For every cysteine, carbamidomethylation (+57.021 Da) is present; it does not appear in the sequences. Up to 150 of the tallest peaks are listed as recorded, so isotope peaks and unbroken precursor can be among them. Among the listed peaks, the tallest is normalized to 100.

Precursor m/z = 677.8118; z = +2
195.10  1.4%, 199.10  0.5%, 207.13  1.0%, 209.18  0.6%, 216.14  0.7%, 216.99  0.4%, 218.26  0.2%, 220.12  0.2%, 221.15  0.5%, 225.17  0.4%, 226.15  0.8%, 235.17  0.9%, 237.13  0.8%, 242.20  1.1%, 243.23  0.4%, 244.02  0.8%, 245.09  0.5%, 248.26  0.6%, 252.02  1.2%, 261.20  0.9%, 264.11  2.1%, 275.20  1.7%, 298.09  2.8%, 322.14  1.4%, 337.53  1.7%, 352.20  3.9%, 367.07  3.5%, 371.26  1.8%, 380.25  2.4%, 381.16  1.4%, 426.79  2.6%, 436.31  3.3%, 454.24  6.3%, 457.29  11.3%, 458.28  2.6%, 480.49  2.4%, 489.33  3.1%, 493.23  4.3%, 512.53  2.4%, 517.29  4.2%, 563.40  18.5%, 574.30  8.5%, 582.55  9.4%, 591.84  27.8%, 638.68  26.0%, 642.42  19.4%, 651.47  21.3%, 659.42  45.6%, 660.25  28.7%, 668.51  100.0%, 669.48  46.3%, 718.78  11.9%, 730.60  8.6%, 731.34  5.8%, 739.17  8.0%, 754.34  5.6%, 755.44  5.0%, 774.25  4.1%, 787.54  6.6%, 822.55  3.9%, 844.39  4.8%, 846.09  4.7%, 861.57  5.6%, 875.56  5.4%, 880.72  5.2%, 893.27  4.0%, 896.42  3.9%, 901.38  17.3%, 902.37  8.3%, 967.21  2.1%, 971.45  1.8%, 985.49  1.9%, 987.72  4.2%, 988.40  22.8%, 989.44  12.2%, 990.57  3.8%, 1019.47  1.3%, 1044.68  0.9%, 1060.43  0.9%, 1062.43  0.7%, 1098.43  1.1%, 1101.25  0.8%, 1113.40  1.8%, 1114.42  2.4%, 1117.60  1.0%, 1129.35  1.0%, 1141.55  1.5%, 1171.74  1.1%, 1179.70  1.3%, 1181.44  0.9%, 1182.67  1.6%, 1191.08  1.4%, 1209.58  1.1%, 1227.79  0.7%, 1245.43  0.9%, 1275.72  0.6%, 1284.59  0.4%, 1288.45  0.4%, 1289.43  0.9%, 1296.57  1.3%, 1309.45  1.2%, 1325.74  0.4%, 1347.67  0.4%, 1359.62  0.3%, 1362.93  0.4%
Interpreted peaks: [(352.20, "y3-18"), (367.07, "b4"), (436.31, "b5-18"), (454.24, "b5"), (457.29, "y4"), (458.28, "y4 iso1"), (493.23, "b6-18"), (563.40, "y11^2"), (591.84, "y12^2"), (642.42, "y13^2"), (668.51, "precursor-18^2"), (730.60, "y6"), (787.54, "y7"), (844.39, "y8"), (901.38, "y9"), (902.37, "y9 iso1"), (988.40, "y10"), (989.44, "y10 iso1")]
Best candidate: ATGHSGGGCISQGR(+10)
P(correct): 99%
Alternative assignments: none
Modified residues: a heavy SILAC label on R14 | Theoretical neutral mass: 1353.6083 Da | Precursor error: +0.5 ppm | Explained intensity: 45% | Bond coverage: 9 of 13 | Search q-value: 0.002 | Organism: Homo sapiens

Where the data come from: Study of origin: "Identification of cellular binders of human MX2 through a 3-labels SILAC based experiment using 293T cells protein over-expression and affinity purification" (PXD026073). The specimen is from Homo sapiens. Protein digestion was performed with trypsin. MS instrument: LTQ Orbitrap Velos. Fragment masses are of low resolution, good to about 0.5 m/z.